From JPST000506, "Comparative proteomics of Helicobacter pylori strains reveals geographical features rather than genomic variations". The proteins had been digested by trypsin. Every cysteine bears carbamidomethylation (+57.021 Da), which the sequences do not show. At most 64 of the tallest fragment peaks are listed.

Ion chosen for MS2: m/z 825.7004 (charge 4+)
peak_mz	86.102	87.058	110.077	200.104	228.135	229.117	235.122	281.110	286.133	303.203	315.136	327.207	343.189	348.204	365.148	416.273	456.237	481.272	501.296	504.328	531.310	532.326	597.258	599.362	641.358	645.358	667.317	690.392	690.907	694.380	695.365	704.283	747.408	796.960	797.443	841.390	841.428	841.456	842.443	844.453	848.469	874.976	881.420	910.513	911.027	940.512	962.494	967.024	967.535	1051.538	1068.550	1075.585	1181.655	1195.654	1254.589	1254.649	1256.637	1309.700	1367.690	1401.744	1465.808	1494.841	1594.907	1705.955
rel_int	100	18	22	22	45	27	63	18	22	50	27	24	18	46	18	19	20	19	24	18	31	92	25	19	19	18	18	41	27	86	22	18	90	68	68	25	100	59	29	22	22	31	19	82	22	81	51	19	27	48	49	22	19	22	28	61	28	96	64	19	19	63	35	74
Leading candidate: IAPHIPIHLSTQANVLNLLDAQVFYDLGVK
Reliability: 0.90
Formula: C153H243N39O42 | Explained intensity: 40% | Bonds covered: 13 of 29 | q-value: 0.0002 | From protein: tRNA hydroxylation protein P (trhP, P56113) | Species: Helicobacter pylori | Observed mass: 3298.772 Da | Residues whose order the peaks leave open: A2-I5, P6-A13, D20-Q22, D26-L27, G28-K30
Ions assigned: y3 = 303.203, y5 = 531.310, y6 = 694.380, y7 = 841.456, y8 = 940.512, y11 = 1254.649, y29 4+ = 797.443, b5 = 532.326, b13 2+ = 690.392, b14 2+ = 747.408, b15 2+ = 796.960, b16 = 1705.955, b17 2+ = 910.513, y9-NH3 = 1051.538, a5 = 504.328, internal PHI = 348.204